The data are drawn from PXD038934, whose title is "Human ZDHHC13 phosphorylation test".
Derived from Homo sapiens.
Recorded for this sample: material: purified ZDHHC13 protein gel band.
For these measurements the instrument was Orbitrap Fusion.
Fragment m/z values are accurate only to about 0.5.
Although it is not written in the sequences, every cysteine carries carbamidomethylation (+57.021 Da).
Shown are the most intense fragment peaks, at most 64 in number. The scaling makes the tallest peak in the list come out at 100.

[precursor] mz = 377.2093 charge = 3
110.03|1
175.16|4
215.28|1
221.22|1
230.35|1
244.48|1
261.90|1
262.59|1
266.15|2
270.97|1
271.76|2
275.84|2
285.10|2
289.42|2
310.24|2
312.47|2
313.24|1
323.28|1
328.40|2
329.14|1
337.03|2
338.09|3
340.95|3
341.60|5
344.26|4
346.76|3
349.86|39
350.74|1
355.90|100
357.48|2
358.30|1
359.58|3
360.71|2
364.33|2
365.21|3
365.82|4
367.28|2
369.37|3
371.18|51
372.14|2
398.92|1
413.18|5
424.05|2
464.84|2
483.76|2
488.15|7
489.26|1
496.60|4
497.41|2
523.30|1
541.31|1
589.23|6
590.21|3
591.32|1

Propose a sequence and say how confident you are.
HM(ox)KQTLSLR, probability 95%

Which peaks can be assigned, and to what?
175.16 y1; 371.18 parent-H2O+++; 413.18 b3; 589.23 y5; 590.21 y5 isotope

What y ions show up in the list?
y1 and y5.

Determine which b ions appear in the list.
b3.

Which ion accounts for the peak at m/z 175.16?
The signal at m/z 175.16 corresponds to y1, namely the last residue (R), charge 1+.

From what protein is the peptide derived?
Palmitoyltransferase ZDHHC13 (ZDHHC13, Q8IUH4), residues 564 to 572.